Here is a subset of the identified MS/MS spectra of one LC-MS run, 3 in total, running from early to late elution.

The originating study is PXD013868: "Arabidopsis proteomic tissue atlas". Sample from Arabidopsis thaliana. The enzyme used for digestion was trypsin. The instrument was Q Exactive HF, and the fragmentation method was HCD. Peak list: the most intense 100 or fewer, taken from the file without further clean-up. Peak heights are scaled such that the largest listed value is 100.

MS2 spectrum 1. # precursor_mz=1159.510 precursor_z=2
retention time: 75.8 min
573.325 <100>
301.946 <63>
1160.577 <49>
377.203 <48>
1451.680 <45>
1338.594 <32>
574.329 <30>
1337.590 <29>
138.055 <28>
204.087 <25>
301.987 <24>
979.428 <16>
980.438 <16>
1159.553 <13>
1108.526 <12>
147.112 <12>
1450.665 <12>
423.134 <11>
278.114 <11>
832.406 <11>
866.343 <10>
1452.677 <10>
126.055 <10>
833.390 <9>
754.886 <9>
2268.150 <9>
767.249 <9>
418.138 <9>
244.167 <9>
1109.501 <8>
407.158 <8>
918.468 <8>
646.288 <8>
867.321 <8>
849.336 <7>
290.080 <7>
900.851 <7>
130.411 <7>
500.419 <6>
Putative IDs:
* GAEC[+57.0215]FDSVLTQEM[+15.9949]GSDPVTEK isolated at M+2, probable
Calculated monoisotopic mass: 2314.9933 Da
Matched intensity: 52%
Interpreted peaks:
* 147.112 = y1
* 377.203 = y3
* 418.138 = b4
* 423.134 = internal-C[+57.0215]FD
* 573.325 = y5
* 574.329 = y5 iso1
* 832.406 = y8
* 866.343 = b8
* 979.428 = b9
* 980.438 = b9 iso1
* 1337.590 = b12
* 1338.594 = b12 iso1
* 1450.665 = y13
* 1451.680 = y13 iso1
* 1452.677 = y13 iso2

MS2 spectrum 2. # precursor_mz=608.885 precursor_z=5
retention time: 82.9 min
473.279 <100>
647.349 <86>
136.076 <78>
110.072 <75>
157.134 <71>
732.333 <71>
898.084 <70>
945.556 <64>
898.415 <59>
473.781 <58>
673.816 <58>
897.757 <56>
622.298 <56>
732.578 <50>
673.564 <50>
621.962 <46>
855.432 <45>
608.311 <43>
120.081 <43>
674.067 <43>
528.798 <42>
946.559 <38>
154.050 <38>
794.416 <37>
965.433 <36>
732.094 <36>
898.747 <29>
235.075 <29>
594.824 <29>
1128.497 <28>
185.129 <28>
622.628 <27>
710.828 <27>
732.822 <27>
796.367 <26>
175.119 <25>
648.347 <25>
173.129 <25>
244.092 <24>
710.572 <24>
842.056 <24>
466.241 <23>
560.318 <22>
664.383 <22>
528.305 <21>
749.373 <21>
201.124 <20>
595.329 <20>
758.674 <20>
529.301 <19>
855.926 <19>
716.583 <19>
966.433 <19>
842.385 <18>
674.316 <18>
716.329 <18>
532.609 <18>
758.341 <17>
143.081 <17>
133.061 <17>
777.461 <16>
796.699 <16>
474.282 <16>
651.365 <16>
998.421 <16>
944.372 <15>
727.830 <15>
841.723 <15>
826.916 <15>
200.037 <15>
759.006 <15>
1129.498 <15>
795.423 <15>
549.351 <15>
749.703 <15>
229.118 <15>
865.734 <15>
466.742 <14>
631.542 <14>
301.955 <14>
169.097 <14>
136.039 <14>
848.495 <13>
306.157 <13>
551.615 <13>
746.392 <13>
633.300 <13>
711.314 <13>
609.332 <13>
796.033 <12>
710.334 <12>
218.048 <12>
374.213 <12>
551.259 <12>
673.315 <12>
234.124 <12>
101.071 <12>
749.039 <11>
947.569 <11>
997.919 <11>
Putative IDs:
* ISM[+15.9949]PAHLMYDGRDDNLFDHFSSVAQR isolated at M+2, probable
* ISMPAHLM[+15.9949]YDGRDDNLFDHFSSVAQR isolated at M+2, unlikely
Calculated monoisotopic mass: 3037.3811 Da
Matched intensity: 43%
Interpreted peaks (top candidate):
* 101.071 = imm Q
* 110.072 = imm H
* 120.081 = imm F
* 136.076 = imm Y
* 173.129 = a2
* 175.119 = y1
* 201.124 = b2
* 306.157 = internal-PAH
* 374.213 = y3
* 466.241 = y8 2+
* 466.742 = y8 2+ iso1
* 473.279 = y4
* 474.282 = y4 iso1
* 560.318 = y5
* 621.962 = y16 3+
* 622.298 = y16 3+ iso1
* 622.628 = y16 3+ iso2
* 647.349 = y6
* 648.347 = y6 iso1
* 758.341 = y19 3+
* 758.674 = y19 3+ iso1
* 759.006 = y19 3+ iso2
* 794.416 = y7
* 795.423 = y7 iso1
* 796.033 = y20 3+
* 796.367 = y20 3+ iso1
* 796.699 = y20 3+ iso2
* 841.723 = y21 3+
* 842.056 = y21 3+ iso1
* 842.385 = y21 3+ iso2
* 897.757 = y23 3+
* 898.084 = y23 3+ iso1
* 898.415 = y23 3+ iso2
* 898.747 = y23 3+ iso3
* 1128.497 = y19-NH3 2+

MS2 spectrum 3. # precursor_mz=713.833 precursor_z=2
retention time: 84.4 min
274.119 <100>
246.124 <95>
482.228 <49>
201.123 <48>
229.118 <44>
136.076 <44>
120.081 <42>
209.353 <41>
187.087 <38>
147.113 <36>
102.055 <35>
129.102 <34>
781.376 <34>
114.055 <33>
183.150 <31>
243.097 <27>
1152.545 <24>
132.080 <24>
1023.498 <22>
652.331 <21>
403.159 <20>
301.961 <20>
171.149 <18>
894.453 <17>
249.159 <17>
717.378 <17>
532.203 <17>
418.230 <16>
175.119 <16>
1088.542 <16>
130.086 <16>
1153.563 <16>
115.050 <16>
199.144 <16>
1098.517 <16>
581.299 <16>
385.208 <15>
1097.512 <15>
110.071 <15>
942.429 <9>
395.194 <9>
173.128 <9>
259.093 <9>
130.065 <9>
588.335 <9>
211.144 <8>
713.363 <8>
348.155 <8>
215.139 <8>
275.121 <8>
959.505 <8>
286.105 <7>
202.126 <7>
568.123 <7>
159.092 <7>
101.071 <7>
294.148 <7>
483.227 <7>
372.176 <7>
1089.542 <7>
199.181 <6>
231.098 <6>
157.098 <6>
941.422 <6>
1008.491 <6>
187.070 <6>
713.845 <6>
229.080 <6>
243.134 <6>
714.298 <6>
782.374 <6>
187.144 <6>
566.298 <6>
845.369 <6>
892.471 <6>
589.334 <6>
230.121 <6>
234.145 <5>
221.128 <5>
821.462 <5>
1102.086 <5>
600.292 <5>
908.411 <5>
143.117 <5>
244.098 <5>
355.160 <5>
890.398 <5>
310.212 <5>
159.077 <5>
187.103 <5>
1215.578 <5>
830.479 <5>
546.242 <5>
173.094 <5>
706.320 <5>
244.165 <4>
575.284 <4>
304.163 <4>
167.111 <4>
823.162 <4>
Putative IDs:
* SWEELEAVSTM[+15.9949]K isolated at M+1, confident
Calculated monoisotopic mass: 1424.6493 Da
Matched intensity: 44%
Interpreted peaks:
* 102.055 = imm E
* 129.102 = y1-H2O
* 130.086 = y1-NH3
* 147.113 = y1
* 159.092 = imm W
* 246.124 = a2
* 274.119 = b2
* 275.121 = b2 iso1
* 294.148 = y2
* 372.176 = internal-EEL
* 395.194 = y3
* 403.159 = b3
* 418.230 = y4-CH4SO
* 482.228 = y4
* 483.227 = y4 iso1
* 532.203 = b4
* 581.299 = y5
* 588.335 = y6-CH4SO
* 589.334 = y6-CH4SO iso1
* 652.331 = y6
* 717.378 = y7-CH4SO
* 781.376 = y7
* 782.374 = y7 iso1
* 845.369 = b7
* 894.453 = y8
* 959.505 = y9-CH4SO
* 1023.498 = y9
* 1088.542 = y10-CH4SO
* 1089.542 = y10-CH4SO iso1
* 1152.545 = y10